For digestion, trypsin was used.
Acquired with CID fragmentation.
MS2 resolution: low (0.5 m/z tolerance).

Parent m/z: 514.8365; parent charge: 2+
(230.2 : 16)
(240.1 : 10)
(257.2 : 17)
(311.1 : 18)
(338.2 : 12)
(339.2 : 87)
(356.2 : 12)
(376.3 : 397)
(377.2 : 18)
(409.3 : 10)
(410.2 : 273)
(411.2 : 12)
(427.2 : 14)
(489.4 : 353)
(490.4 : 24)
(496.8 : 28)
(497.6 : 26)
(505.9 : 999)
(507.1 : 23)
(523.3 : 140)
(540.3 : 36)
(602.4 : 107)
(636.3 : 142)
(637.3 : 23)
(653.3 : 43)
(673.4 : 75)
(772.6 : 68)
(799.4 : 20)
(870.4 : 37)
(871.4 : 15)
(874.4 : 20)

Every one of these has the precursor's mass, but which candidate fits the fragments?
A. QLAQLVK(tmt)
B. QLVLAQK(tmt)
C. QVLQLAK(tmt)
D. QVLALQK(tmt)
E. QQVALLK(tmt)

Answer: E, QQVALLK(tmt).

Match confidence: 99%
Fragment annotation: 505.9 (p-H2O²⁺) | 376.3 (y1) | 489.4 (y2) | 410.2 (b4-NH3) | 636.3 (b6-NH3) | 523.3 (b5-NH3) | 602.4 (y3) | 339.2 (b3-NH3) | 673.4 (y4) | 772.6 (y5) | 653.3 (b6) | 540.3 (b5) | 490.4 (y2 13C) | 637.3 (b6-NH3 13C) | 377.2 (y1 13C) | 427.2 (b4) | 411.2 (b4-NH3 13C) | 338.2 (b3-H2O) | 356.2 (b3)